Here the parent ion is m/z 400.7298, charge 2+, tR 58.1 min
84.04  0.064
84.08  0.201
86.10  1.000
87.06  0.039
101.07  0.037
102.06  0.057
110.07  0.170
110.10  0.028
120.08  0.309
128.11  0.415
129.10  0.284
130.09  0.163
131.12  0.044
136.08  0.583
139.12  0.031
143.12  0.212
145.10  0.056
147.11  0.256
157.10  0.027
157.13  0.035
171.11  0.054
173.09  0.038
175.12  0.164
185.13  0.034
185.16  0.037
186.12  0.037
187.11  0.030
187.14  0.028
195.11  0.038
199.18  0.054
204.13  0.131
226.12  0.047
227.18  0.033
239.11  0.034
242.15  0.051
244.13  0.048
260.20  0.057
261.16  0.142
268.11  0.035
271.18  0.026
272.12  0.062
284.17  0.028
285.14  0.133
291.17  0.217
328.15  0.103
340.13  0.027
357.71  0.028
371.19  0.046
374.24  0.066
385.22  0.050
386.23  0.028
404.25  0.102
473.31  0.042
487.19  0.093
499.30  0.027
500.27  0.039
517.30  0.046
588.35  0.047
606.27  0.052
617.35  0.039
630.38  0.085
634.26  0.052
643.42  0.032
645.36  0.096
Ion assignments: immonium L/I = 86.10; a1 = 128.11; y1-H2O = 129.10; y1 = 147.11; immonium K-NH3 = 84.08; y1-NH3 = 130.09; y2 = 261.16; b3 = 328.15; y6 = 645.36; y3 = 374.24; int. GDV = 272.12; y2-NH3 = 244.13; y4 = 473.31; immonium N = 87.06; b2-H2O = 195.11; a2 = 185.13
Likeliest peptide: [Acetyl]-LGDVINK (prob. 90%)
Modified residues: acetylation on the N-terminus | Chemical formula: C35H61N9O12 | Theoretical neutral mass: 799.4440 Da | Precursor mass error: +1.3 ppm | Intensity explained: 45% | Backbone bonds with an ion: 5 of 6 | Measured neutral mass: 799.445 Da

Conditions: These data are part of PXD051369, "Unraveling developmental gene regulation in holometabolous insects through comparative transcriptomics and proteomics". Sample: Bombyx mori. Sample conditions: material: whole animal; time: pupa, day 3 post-pupation; stage: pupa. The protein sample was treated with trypsin for digestion. Instrument used: Orbitrap Exploris 480. Fragmentation used: HCD.